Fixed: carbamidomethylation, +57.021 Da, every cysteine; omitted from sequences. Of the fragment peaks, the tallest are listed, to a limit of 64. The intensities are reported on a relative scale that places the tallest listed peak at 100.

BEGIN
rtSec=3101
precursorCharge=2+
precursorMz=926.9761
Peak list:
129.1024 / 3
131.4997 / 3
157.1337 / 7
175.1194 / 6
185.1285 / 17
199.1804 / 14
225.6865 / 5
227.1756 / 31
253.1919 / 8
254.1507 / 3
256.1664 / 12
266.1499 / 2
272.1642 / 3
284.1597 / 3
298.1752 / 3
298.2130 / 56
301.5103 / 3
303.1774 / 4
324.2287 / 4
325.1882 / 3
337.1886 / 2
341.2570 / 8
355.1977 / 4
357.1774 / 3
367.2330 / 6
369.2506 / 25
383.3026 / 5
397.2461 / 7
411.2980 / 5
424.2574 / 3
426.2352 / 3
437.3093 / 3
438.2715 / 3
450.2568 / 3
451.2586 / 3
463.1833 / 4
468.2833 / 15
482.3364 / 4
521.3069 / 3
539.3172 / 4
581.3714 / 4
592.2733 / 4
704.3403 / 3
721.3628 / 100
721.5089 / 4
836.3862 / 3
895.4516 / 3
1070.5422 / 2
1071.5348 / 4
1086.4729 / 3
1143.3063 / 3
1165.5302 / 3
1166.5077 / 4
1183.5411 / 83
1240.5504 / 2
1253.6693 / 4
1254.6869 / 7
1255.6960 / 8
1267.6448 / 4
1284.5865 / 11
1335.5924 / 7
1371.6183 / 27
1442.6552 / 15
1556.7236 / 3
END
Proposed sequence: ILALASTPSYDPSSFAGR
How sure: 0.99
Other candidates: none in contention
Modifications: none | Chemical formula: C83H129N21O27 | Monoisotopic mass: 1851.9367 Da | Mass error: +0.5 ppm | Intensity explained: 73% | Protein: Penicillin-binding transpeptidase domain-containing protein (OGH68_18770, A0ABY6I9C5) | Residues: 168-185 | Precursor neutral mass: 1851.938 Da
Fragment assignments: 175.1194 is y1 | 303.1774 is y3 | 721.3628 is y7 | 836.3862 is y8 | 1183.5411 is y11 | 592.2733 is y11++ | 1284.5865 is y12 | 1371.6183 is y13 | 1442.6552 is y14 | 227.1756 is b2 | 298.2130 is b3 | 411.2980 is b4 | 482.3364 is b5 | 704.3403 is y7-NH3 | 1165.5302 is y11-H2O | 1166.5077 is y11-NH3 | 199.1804 is a2 | 383.3026 is a4 | 157.1337 is LA-CO internal | 185.1285 is LA internal | 256.1664 is ALA internal | 357.1774 is ASTP internal | 369.2506 is LALA internal | 463.1833 is PSYD internal

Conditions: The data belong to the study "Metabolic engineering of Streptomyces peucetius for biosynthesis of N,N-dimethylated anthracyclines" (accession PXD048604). The sample derives from Streptomyces peucetius subsp. caesius. Digestion of the proteins employed trypsin. The instrument was Q Exactive HF, and the fragmentation method was HCD.